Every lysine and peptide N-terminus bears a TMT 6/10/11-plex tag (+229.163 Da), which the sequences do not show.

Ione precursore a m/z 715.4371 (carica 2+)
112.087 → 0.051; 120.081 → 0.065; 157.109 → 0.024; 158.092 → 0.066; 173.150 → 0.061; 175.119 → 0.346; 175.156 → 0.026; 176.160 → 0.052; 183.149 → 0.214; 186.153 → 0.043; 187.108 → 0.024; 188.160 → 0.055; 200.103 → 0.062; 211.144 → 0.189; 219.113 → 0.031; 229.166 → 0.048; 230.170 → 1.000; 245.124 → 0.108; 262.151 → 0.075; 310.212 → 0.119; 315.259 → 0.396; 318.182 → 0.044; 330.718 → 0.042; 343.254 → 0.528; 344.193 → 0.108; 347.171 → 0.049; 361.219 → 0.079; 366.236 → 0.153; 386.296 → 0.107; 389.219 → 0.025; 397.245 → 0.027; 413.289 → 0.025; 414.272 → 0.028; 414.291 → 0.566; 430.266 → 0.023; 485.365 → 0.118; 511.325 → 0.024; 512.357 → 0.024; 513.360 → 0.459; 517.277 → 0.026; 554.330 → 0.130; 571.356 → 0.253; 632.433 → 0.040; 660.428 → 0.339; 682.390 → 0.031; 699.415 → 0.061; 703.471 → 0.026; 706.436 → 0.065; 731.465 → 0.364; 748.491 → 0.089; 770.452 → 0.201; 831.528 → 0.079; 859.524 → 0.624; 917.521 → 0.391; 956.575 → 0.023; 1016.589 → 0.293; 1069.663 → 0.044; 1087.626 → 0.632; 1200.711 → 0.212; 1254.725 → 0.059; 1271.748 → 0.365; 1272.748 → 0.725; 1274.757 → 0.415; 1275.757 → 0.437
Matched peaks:
m/z 175.119: y1 +R
m/z 262.151: y2 +S
m/z 361.219: y3 +V
m/z 571.356: y5 +PI
m/z 699.415: y6 +Q
m/z 770.452: y7 +A
m/z 917.521: y8 +F
m/z 1016.589: y9 +V
m/z 1087.626: y10 +A
m/z 343.254: b1 +L
m/z 414.291: b2 +A
m/z 513.360: b3 +V
m/z 660.428: b4 +F
m/z 731.465: b5 +A
m/z 859.524: b6 +Q
m/z 956.575: b7 +P
m/z 1069.663: b8 +I
m/z 157.109: y1-H2O
m/z 158.092: y1-NH3
m/z 245.124: y2-NH3
m/z 344.193: y3-NH3
m/z 554.330: y5-NH3
m/z 682.390: y6-NH3
m/z 315.259: a1
m/z 386.296: a2
m/z 485.365: a3
m/z 632.433: a4
m/z 703.471: a5
m/z 831.528: a6
m/z 706.436: precursor-H2O 2+
m/z 183.149: internal PI-CO
m/z 187.108: internal VS
m/z 200.103: internal AQ
m/z 211.144: internal PI
m/z 219.113: internal FA
m/z 310.212: internal PIV
m/z 318.182: internal AVF
m/z 347.171: internal FAQ
m/z 389.219: internal AVFA
m/z 397.245: internal PIVS
m/z 112.087: imm. R-NH3
m/z 120.081: imm. F
m/z 230.170: intact tag
Leading candidate: LAVFAQPIVSR
How sure: 0.99
Alternatives: none
Elemental formula: C64[13C]4H113N16[15N]O16
Theoretical neutral mass: 1428.8656 Da
Precursor error: -4.1 ppm
Matched intensity: 74%
Bonds covered: 10 of 10
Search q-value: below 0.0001
Protein: Ryanodine receptor 1 (RYR1, A0A3Q2ID92)
Residues: 3339-3349
Neutral mass: 1428.860 Da
Residues the ladder does not order: none

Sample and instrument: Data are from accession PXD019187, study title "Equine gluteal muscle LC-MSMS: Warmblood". Sample source (organism): Equus caballus. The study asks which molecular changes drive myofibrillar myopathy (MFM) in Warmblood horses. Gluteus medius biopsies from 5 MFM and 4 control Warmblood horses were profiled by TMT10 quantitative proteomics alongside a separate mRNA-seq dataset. Experimental condition: strain: Warmblood; material: gluteus medius muscle; mixed groups: myofibrillar myopathy and control horses in one TMT10 set; extract: RIPA buffer protein extract, tryptic peptides. The digestion used trypsin. Acquired on Q Exactive HF.